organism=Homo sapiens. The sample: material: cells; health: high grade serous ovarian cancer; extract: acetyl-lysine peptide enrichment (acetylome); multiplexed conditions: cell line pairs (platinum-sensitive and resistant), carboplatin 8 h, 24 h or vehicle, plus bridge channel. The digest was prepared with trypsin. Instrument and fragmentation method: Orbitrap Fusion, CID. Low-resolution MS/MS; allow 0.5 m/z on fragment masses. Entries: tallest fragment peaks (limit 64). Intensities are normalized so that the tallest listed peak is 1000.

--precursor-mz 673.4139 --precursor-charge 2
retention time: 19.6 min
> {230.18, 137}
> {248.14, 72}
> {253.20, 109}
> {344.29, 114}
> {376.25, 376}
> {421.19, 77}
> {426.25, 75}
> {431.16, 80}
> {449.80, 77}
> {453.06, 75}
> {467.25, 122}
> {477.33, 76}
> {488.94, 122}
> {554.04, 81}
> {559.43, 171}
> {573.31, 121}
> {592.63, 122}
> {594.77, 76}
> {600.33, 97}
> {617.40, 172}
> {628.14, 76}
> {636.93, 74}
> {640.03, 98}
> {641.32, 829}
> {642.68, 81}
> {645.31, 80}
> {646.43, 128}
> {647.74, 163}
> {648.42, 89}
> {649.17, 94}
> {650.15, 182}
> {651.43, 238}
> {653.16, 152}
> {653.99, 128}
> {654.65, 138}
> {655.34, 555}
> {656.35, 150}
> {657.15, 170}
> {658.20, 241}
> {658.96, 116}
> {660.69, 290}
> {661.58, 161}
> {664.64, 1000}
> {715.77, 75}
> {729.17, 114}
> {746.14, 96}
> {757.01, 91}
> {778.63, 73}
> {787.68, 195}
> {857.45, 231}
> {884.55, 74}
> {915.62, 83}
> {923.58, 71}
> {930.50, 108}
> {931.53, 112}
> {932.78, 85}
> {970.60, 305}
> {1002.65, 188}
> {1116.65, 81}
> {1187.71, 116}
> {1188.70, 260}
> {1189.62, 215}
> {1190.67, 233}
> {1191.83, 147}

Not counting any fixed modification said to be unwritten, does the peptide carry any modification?
Yes, it has a TMT 6/10/11-plex tag on the N-terminus, acetylation on K4 and a TMT 6/10/11-plex tag on K7.

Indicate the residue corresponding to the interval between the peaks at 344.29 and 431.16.
The peaks are 86.87 apart, matching serine (S) with residue mass 87.03.

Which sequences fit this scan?
#1 [TMT6plex]-NSQK[Acetyl]QIK[TMT6plex] [very strong, 99%]

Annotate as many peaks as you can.
- prec-H2O++, 664.64
- y1, 376.25
- b6, 970.60
- b5, 857.45
- y4, 787.68
- y6, 1002.65
- y3, 617.40
- b3, 559.43
- b1, 344.29
- y3-NH3, 600.33
- y5, 915.62
- b2, 431.16

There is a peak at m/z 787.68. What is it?
It is y4 at m/z 787.68: the last 4 residues (KQIK), charge 1+.

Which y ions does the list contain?
y1, y3, y4, y5 and y6.